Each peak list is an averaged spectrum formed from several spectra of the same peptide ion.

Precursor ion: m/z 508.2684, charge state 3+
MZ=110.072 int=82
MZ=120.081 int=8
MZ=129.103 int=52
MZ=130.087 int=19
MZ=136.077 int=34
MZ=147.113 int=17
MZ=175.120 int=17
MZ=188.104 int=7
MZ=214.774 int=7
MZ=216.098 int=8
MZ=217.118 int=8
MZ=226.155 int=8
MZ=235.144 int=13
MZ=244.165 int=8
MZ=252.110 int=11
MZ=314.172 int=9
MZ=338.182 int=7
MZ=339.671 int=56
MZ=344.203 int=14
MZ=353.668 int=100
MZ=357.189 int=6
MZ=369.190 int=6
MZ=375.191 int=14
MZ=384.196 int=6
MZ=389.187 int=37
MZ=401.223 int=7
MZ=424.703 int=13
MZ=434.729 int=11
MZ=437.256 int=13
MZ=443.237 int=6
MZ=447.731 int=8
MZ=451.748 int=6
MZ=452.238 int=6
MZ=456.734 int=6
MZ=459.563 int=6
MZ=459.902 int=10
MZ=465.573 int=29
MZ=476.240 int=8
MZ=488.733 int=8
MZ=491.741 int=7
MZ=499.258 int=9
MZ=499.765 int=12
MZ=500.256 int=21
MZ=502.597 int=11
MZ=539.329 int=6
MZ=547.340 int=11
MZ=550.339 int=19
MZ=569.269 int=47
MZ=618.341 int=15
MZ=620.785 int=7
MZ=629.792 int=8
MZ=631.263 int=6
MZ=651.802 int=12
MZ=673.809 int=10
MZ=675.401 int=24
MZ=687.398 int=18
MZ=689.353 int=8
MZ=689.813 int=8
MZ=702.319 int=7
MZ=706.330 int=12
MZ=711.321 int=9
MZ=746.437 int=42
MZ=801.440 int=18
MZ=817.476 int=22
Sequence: PRDAEHAAQMLRK
Confidence in the match: firm
Molecular formula: C63H107N23O19S
Theoretical neutral mass: 1521.7834 Da
Intensity explained: 48%
Bond coverage: 7 of 12
From protein: dTTP/UTP pyrophosphatase (yhdE, P25536)
Order not fixed by the main ion series: P1-D3, A4-E5, M10-R12
Ion assignments: 110.07 [imm. H], 129.10 [y1-H2O], 130.09 [y1-NH3], 147.11 [y1], 353.67 [b6²⁺], 369.19 [b3], 389.19 [b7²⁺], 424.70 [b8²⁺], 488.73 [b9²⁺], 502.60 [precursor-NH3³⁺], 547.34 [y4], 569.27 [b5], 675.40 [y5], 706.33 [b6], 746.44 [y6], 817.48 [y7]

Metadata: The sample was obtained from Escherichia coli. The peptide ions were fragmented by HCD.